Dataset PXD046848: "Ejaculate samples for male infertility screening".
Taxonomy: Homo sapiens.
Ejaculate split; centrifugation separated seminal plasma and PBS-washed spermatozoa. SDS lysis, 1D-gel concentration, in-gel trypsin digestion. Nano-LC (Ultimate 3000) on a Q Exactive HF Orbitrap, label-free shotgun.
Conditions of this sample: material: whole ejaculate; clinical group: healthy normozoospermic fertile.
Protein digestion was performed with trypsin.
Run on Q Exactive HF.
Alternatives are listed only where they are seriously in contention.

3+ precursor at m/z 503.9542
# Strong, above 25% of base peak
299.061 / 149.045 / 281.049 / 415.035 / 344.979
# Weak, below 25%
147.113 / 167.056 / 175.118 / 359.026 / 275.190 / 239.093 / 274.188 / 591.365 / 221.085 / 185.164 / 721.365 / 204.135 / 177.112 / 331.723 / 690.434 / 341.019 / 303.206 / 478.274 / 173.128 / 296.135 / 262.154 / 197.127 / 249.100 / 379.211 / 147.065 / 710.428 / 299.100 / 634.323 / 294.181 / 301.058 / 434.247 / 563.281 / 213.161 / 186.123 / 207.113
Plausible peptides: {"VLQHLVVSAEMVGK": "99%"}
Modified residues: none | Theoretical neutral mass: 1508.8385 Da | Precursor error: +1.5 ppm | Intensity explained: 19% | Bonds covered: 11 of 13 | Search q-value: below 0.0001 | Protein match: Parkin coregulated gene protein (PACRG, Q96M98) | Residues: 171-184 | Organism: Homo sapiens | Measured neutral mass: 1508.841 Da
Identified fragments: 147.113 = y1+, 591.365 = b5+, 185.164 = a2+, 721.365 = y7+, 204.135 = y2+, 690.434 = b6+, 303.206 = y3+, 478.274 = b4+, 634.323 = y6+, 434.247 = y4+, 563.281 = y5+, 213.161 = b2+